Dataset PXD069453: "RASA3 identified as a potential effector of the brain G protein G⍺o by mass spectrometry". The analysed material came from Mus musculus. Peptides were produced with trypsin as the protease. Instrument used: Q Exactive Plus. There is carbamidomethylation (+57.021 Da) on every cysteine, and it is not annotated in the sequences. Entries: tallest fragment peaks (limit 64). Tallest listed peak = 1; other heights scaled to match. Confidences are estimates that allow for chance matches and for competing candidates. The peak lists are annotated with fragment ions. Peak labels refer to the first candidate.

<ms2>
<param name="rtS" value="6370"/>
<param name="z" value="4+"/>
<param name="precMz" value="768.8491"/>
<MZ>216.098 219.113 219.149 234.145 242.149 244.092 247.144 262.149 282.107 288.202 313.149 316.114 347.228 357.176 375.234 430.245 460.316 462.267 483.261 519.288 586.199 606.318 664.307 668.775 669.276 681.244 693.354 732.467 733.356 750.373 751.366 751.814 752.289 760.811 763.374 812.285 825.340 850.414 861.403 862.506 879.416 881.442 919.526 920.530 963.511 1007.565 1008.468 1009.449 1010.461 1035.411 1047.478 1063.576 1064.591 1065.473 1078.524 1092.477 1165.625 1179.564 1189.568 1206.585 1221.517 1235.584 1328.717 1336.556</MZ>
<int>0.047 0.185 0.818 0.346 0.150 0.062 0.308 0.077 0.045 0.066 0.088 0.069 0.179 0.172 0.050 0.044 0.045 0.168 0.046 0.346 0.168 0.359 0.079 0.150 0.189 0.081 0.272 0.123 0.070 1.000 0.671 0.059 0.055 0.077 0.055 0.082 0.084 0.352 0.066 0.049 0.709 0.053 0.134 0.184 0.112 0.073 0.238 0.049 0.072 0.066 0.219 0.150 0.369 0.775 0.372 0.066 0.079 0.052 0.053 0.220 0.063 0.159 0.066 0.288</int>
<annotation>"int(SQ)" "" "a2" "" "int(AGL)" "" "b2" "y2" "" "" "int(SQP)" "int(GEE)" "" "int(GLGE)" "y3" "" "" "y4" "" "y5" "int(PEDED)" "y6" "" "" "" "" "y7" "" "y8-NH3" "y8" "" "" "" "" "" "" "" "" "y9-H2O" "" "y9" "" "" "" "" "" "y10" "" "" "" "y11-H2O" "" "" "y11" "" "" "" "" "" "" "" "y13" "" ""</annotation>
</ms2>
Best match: VFPGFPHSQPEDEDPSAGLGEEGSSGSLSR (confidence 90%)
Elemental formula: C131H194N36O50
Theoretical neutral mass: 3071.3745 Da
Backbone bonds with an ion: 12 of 29
From protein: Myosin phosphatase Rho-interacting protein (Mprip, Q5SWZ5)
Position in protein: 1097-1126
Observed mass: 3071.367 Da